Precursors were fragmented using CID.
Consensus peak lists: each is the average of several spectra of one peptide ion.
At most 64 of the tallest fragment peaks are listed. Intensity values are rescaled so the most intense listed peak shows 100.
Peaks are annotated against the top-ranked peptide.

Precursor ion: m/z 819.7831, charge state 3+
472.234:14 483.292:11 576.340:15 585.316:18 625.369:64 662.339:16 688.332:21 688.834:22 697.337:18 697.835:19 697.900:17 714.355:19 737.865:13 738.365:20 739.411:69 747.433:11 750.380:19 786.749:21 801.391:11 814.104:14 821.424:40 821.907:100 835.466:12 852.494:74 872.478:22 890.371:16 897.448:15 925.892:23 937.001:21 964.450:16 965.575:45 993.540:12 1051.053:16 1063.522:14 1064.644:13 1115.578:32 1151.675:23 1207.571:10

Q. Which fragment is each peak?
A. 625.37 is y5; 739.41 is y6; 852.49 is y7; 965.58 is y8; 483.29 is y8++; 1064.64 is y9; 1151.68 is y10; 576.34 is y10++; 697.90 is y13++; 747.43 is y14++; 872.48 is y16++; 937.00 is y17++; 993.54 is y18++; 1051.05 is y19++; 1115.58 is y20++; 786.75 is y21+++; 472.23 is b4; 585.32 is b5; 714.36 is b6; 801.39 is b7; 964.45 is b8; 1063.52 is b9; 1207.57 is b11; 697.34 is b13++; 835.47 is y7-NH3; 688.33 is b13-H2O++; 737.87 is b14-H2O++; 814.10 is parent-NH3+++; 688.83 is b13-H2O++ isotope; 697.84 is b13++ isotope; 738.37 is b14-H2O++ isotope

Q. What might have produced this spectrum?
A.
#1 VKEDLESYVSGVSVIINPQKPR, 0.99